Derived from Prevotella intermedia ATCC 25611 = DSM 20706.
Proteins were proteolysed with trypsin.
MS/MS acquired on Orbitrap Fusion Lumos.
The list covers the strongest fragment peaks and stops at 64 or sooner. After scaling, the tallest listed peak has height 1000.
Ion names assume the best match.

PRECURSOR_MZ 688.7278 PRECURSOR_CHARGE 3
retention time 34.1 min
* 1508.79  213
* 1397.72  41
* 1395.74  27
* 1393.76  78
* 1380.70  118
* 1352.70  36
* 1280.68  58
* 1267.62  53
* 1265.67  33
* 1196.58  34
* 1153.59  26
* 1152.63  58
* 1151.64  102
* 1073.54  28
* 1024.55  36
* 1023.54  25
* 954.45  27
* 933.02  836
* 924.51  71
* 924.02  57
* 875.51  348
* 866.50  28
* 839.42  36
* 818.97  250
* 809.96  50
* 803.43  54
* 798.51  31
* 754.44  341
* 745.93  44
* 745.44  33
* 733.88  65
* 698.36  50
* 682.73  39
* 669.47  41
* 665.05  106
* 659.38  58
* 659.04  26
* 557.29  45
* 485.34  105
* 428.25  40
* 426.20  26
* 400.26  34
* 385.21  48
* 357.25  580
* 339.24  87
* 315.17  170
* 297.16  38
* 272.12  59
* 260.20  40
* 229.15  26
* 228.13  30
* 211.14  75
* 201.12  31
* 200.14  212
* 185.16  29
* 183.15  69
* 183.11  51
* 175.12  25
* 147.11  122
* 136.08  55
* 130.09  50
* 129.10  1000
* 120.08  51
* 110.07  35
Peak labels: 147.11: y1, 260.20: y2, 357.25: y3, 485.34: y4, 669.47: y6, 798.51: y7, 754.44: y13^2+, 818.97: y14^2+, 875.51: y15^2+, 933.02: y16^2+, 665.05: y17^3+, 200.14: b2, 315.17: b3, 428.25: b4, 557.29: b5, 1024.55: b9, 1153.59: b10, 698.36: b12^2+, 733.88: b13^2+, 129.10: y1-H2O, 130.09: y1-NH3, 339.24: y3-H2O, 745.44: y13-H2O^2+, 745.93: y13-NH3^2+, 809.96: y14-H2O^2+, 866.50: y15-H2O^2+, 924.02: y16-H2O^2+, 924.51: y16-NH3^2+, 183.11: b2-NH3, 297.16: b3-H2O, 400.26: a4, 682.73: parent-H2O^3+, 183.15: internal PL-CO, 211.14: internal PL
Best candidate: AKDIEPVRDELEAIKPLK, very high
Calculated mass: 2063.1627 Da | Neutral mass: 2063.162 Da | Order taken from the database: P6-D9